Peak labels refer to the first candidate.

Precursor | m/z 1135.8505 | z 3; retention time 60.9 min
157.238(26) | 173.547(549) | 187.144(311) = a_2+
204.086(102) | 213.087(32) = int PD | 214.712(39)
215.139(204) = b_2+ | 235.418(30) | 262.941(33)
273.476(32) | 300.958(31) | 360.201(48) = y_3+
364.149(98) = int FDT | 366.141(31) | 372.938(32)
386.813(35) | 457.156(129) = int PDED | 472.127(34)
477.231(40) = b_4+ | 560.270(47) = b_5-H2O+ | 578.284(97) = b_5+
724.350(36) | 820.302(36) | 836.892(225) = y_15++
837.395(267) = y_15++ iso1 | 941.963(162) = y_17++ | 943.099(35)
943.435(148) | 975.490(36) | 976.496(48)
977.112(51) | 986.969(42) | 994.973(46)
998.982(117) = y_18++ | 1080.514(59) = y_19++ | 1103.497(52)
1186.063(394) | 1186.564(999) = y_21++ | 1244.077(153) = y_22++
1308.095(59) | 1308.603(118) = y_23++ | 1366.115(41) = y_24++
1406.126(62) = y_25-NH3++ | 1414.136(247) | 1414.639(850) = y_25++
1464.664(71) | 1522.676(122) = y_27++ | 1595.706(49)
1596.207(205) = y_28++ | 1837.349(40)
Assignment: TIFDTPDEDPN[+0.9840]YNPLPEERPGGFAWGEGQR
Estimated probability: 0.85
Alternative assignments: none
Modifications: deamidation on N11; Precursor error: +2.2 ppm; Intensity explained: 65%; Protein match: Derlin-2 (Derl2, Q8BNI4); Observed mass: 3404.530 Da

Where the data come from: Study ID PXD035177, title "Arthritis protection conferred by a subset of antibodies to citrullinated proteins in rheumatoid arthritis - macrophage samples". Sample species: Mus musculus. Recorded for this sample: material: macrophage protein extract; treatment: LPS stimulation overnight; dose: 500 ng/ml LPS; extract: immunoprecipitation with biotinylated monoclonal antibody. Proteins were subjected to digestion with trypsin. MS2 spectra: HCD, acquired on Orbitrap Fusion Lumos.